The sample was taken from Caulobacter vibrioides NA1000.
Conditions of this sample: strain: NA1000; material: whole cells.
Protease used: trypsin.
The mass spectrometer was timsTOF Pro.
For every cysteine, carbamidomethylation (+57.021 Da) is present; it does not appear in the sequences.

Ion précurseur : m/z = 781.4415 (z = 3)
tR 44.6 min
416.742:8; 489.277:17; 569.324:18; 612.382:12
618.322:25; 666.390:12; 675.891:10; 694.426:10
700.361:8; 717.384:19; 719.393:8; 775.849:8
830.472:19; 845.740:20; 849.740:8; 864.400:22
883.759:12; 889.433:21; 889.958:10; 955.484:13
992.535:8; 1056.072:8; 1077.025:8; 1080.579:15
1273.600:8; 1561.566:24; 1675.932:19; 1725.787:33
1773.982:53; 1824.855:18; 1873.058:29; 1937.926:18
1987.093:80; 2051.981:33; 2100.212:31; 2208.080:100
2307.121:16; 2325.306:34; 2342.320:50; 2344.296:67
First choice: ELLNVVDRPILSYIVEEGRK
Confidence in the match: 90%
Formula: C105H176N28O32 | Theoretical neutral mass: 2341.3005 Da | Explained intensity: 35% | Source protein: UTP--glucose-1-phosphate uridylyltransferase (CCNA_03752, A0A0H3CCD6) | Protein positions: 35-54
Peak identities:
| m/z | ion |
|---|---|
| 1987.093 | y17 |
| 1773.982 | y15 |
| 2100.212 | y18 |
| 1873.058 | y16 |
| 618.322 | y5 |
| 717.384 | y6 |
| 830.472 | y7 |
| 569.324 | b5 |
| 489.277 | y4 |
| 1080.579 | y9 |
| 666.390 | b12-H2O++ |
| 700.361 | y6-NH3 |